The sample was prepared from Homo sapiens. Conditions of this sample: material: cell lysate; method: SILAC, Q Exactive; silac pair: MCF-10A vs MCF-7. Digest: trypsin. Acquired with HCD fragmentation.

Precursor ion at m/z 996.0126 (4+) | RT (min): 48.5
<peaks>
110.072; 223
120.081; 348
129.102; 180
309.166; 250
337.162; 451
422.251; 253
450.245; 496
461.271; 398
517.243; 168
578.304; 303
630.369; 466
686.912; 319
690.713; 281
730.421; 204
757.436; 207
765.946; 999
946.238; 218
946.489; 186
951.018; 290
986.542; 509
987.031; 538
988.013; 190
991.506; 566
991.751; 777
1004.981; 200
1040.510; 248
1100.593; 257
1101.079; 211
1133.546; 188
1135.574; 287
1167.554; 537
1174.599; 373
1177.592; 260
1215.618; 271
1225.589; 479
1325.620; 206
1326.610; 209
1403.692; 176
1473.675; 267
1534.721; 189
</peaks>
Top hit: AGAHLQGGAKRVIISAPSADAPMFVMGVNHEKYDNSLK as its M+1 isotope
Posterior probability: 90%
Next best: n/a
Mods: none; Formula: C174H279N51O52S2; Theoretical neutral mass: 3979.0197 Da; Intensity explained: 72%; Protein's organism: Homo sapiens; Precursor neutral mass: 3980.021 Da (M+1 peak)
Explained peaks:
Imm-H 110.072
Imm-F 120.081
y_1-H2O+ 129.102
b_7-H2O++ 309.166
b_4+ 337.162
a_5+ 422.251
b_5+ 450.245
y_4+ 461.271
b_6+ 578.304
b_13++ 630.369
b_14++ 686.912
b_15++ 730.421
b_16-NH3++ 757.436
b_16++ 765.946
b_20++ 951.018
b_21++ 986.542
parent-NH3++++ 991.506
parent-NH3++++ M+1 991.751
y_17++ 1004.981
y_18++ 1040.510
b_23++ 1100.593
y_9+ 1133.546
b_33+++ 1135.574
y_33+++ 1177.592
y_22++ 1225.589
y_12+ 1403.692
y_13+ 1534.721